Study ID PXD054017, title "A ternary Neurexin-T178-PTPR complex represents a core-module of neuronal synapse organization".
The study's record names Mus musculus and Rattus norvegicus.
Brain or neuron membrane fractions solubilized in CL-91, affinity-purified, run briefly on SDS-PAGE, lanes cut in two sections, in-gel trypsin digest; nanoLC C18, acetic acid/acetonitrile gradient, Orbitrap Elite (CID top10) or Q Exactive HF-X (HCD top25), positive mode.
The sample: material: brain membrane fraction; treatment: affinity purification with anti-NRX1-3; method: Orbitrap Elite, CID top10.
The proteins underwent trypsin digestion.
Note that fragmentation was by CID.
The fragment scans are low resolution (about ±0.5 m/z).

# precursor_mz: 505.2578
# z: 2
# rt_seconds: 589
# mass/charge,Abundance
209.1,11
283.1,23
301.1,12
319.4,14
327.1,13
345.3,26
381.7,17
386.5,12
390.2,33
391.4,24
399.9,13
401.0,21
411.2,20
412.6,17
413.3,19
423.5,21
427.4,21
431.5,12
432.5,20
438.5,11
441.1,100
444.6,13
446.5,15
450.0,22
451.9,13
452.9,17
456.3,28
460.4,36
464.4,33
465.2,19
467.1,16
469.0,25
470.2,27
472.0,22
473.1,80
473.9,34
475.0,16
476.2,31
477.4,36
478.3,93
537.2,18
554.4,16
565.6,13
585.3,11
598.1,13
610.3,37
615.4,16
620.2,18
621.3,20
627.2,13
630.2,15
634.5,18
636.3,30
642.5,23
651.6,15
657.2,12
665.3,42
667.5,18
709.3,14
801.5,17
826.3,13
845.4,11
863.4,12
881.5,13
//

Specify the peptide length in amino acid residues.
The peptide is 10 residues long.

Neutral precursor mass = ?
Multiplying (m/z − 1.00728) by 2 gives a neutral mass of 1008.501 Da.

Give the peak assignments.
[(345.3, "y3"), (473.1, "y4"), (610.3, "y5"), (709.3, "y6"), (881.5, "y8"), (441.1, "y8(2+)"), (301.1, "b4"), (537.2, "b6"), (665.3, "b7"), (863.4, "b9"), (456.3, "y4-17"), (283.1, "b4-18"), (845.4, "b9-18"), (473.9, "y4 M+1")]

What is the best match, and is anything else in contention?
GAGDVHQPTK - 99%

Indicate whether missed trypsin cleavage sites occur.
None were missed.

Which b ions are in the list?
b4, b6, b7 and b9.

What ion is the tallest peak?
The peak at m/z 441.1 belongs to y8(2+), i.e. the last 8 residues (GDVHQPTK), charge 2+.

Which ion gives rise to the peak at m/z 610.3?
Peak at m/z 610.3, assigned y5: the last 5 residues (HQPTK), charge 1+.